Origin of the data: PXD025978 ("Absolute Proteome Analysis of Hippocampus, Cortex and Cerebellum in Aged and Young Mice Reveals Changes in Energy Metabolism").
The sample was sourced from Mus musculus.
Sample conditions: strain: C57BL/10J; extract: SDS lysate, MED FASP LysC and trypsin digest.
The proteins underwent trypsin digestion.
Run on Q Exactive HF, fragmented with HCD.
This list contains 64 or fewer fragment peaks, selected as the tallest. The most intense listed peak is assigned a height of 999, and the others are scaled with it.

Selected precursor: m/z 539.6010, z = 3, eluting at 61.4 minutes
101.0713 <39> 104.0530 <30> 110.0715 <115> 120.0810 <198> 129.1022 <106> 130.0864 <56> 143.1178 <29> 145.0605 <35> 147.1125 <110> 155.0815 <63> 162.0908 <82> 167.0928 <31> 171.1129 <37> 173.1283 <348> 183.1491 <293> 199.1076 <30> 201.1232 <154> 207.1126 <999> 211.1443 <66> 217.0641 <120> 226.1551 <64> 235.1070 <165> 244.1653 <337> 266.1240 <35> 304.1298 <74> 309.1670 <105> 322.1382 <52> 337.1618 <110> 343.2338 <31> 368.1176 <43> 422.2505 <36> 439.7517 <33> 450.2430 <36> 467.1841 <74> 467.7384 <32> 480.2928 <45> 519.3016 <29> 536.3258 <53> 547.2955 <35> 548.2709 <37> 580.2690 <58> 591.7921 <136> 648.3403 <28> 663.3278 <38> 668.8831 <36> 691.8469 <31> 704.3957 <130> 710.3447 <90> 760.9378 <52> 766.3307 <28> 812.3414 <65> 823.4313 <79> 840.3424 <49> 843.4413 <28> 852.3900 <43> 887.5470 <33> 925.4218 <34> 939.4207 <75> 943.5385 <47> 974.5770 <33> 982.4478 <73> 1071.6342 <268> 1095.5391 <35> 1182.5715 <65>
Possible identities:
1) SFSLSGSQIDDHVPK	0.99
Monoisotopic mass: 1615.7842 Da; Precursor mass error: -1.9 ppm; Intensity explained: 60%; Bonds covered: 10 of 14; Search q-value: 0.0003; Source protein: Dihydropyrimidinase-related protein 5 (Dpysl5, Q9EQF6); Position in protein: 532-546; Precursor neutral mass: 1615.781 Da; Order taken from the database: S1-F2, G6-Q8
Peak annotations: 147.1125 [y1+ +K], 244.1653 [y2+ +P], 343.2338 [y3+ +V], 480.2928 [y4+ +H], 710.3447 [y6+ +DD], 823.4313 [y7+ +I], 1095.5391 [y10+ +GSQ], 548.2709 [y10++], 1182.5715 [y11+ +S], 591.7921 [y11++], 691.8469 [y13++ +SL], 235.1070 [b2+ +SF], 322.1382 [b3+ +S], 129.1022 [y1-H2O+], 130.0864 [y1-NH3+], 226.1551 [y2-H2O+], 467.7384 [y8-NH3++], 304.1298 [b3-H2O+], 207.1126 [a2+], 145.0605 [internal-SG], 173.1283 [internal-SL-CO], 201.1232 [internal-SL], 368.1176 [internal-DDH], 467.1841 [internal-DDHV], 101.0713 [immonium Q], 110.0715 [immonium H], 120.0810 [immonium F]